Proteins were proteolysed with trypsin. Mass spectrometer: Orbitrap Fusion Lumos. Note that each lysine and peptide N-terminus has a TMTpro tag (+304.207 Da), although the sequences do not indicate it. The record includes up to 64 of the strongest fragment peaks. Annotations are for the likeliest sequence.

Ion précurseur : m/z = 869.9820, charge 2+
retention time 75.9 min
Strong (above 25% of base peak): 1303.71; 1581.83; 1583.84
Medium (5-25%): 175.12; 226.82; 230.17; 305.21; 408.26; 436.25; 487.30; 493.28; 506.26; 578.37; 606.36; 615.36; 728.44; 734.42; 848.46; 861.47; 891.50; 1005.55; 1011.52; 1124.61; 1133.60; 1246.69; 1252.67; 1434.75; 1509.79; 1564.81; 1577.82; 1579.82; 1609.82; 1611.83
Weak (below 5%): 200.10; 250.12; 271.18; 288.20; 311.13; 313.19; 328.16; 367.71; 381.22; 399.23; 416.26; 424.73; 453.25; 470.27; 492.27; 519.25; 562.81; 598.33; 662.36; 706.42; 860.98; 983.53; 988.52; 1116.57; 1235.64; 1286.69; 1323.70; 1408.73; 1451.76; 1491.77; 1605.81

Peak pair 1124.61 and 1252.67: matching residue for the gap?
The peaks are 128.06 apart, matching glutamine (Q) with residue mass 128.06.

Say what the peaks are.
175.12 = y1 +R; 288.20 = y2 +I; 416.26 = y3 +Q; 487.30 = y4 +A; 615.36 = y5 +Q; 728.44 = y6 +L; 891.50 = y7 +Y; 1005.55 = y8 +N; 1133.60 = y9 +Q; 1246.69 = y10 +L; 1303.71 = y11 +G; 436.25 = b1 +M; 493.28 = b2 +G; 606.36 = b3 +L; 734.42 = b4 +Q; 848.46 = b5 +N; 1011.52 = b6 +Y; 1124.61 = b7 +L; 1252.67 = b8 +Q; 1323.70 = b9 +A; 1451.76 = b10 +Q; 271.18 = y2-NH3; 399.23 = y3-NH3; 470.27 = y4-NH3; 598.33 = y5-NH3; 988.52 = y8-NH3; 1116.57 = y9-NH3; 1286.69 = y11-NH3; 1235.64 = b8-NH3; 1434.75 = b10-NH3; 408.26 = a1; 578.37 = a3; 706.42 = a4; 983.53 = a6; 860.98 = prec-H2O++; 861.47 = prec-NH3++; 200.10 = int(QA); 313.19 = int(LQA); 328.16 = int(QAQ); 519.25 = int(LQNY); 305.21 = intact tag

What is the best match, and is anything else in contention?
MGLQNYLQAQIR
Match probability: 99%

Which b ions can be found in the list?
b1, b2, b3, b4, b5, b6, b7, b8, b9 and b10.

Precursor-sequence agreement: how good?
The calculated value is m/z 869.9833, and the resulting error is -1.5 ppm.

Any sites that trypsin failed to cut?
Missed cleavages: none.

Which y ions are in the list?
y1, y2, y3, y4, y5, y6, y7, y8, y9, y10 and y11.